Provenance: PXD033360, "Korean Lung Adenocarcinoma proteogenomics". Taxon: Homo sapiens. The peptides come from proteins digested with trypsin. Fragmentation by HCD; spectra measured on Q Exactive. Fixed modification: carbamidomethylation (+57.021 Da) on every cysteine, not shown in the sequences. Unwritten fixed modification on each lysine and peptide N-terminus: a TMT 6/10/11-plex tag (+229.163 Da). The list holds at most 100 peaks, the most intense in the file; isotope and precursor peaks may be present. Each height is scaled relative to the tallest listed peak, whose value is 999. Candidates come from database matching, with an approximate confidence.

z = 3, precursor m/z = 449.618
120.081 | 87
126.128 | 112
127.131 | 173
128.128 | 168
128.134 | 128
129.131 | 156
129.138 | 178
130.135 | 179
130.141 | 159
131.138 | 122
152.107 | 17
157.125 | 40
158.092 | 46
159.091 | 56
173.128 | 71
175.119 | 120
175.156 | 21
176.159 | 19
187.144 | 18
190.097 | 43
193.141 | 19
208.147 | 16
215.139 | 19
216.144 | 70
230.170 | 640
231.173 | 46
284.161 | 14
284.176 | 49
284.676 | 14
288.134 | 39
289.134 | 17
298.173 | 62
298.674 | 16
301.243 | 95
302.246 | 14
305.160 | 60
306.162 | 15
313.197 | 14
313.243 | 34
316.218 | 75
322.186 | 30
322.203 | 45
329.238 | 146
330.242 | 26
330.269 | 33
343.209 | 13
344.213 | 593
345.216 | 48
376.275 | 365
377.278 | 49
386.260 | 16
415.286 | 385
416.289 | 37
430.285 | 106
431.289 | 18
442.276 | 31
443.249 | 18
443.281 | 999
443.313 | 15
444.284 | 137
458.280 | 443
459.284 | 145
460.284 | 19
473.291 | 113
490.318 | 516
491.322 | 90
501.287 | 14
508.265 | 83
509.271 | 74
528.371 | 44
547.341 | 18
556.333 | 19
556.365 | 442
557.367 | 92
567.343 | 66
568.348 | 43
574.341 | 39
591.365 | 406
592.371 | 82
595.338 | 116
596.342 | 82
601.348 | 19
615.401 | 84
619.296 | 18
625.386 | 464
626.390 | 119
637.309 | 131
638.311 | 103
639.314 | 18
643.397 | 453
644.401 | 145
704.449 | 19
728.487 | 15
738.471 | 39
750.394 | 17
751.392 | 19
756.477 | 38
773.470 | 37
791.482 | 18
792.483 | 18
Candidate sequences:
1. NVLSLTNK | secure
Mods: only the fixed ones
Share of listed intensity explained: 73%
Backbone bonds with an ion: 7 of 7
Residues whose order the peaks leave open: none
Marked peaks: 376.275 (y1); 490.318 (y2); 591.365 (y3); 704.449 (y4); 791.482 (y5); 344.213 (b1); 443.281 (b2); 556.365 (b3); 643.397 (b4); 756.477 (b5); 473.291 (y2-NH3); 574.341 (y3-NH3); 773.470 (y5-H2O); 625.386 (b4-H2O); 738.471 (b5-H2O); 316.218 (a1); 415.286 (a2); 528.371 (a3); 615.401 (a4); 728.487 (a5); 187.144 (int LT-CO); 215.139 (int LT); 230.170 (intact tag); 126.128 (tag reporter); 127.131 (tag reporter); 128.128 (tag reporter); 128.134 (tag reporter); 129.131 (tag reporter); 129.138 (tag reporter); 130.135 (tag reporter); 130.141 (tag reporter); 131.138 (tag reporter); 231.173 (intact tag 13C); 345.216 (b1 13C); 377.278 (y1 13C); 416.289 (a2 13C); 444.284 (b2 13C); 491.322 (y2 13C); 557.367 (b3 13C); 592.371 (y3 13C); 626.390 (b4-H2O 13C); 644.401 (b4 13C); 792.483 (y5 13C)
Further peaks fit a co-eluting peptide: VEHIEWFR/3 at m/z 448.91, with 175.119 (y1); 322.186 (y2); 458.280 (b2); 508.265 (y3); 595.338 (b3); 637.309 (y4); 750.394 (y5)